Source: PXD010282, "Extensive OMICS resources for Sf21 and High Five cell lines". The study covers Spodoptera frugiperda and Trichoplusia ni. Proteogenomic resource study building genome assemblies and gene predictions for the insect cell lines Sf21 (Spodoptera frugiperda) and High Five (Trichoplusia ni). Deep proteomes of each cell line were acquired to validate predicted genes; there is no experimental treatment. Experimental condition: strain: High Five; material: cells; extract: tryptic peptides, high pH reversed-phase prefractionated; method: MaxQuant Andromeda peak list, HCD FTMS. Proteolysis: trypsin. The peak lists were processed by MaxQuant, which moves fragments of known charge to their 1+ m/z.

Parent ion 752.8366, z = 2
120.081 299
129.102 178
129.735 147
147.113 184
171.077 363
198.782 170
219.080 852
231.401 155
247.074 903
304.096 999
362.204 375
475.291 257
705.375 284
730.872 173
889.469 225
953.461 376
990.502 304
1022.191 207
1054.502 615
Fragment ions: 147.113: y1 | 362.204: y3 | 475.291: y4 | 705.375: y6 | 953.461: y8 | 1054.502: y9 | 247.074: b2 | 304.096: b3 | 129.102: y1-18 | 889.469: y8-64 | 219.080: a2 | 120.081: F immonium
Peptide call: DMGFTTM[Oxidation]TEIQSK
How sure: very high
Formula: C62H101N15O24S2; Theoretical neutral mass: 1503.6585 Da; Intensity explained: 79%; Cleavages seen: 8 of 12; Protein: ATP-dependent RNA helicase (LOC113496753, A0A7E5VUR3); Protein positions: 141-153; Species: Trichoplusia ni; Stretches of unproven order: D1-M2, T6-M7, T8-E9, Q11-S12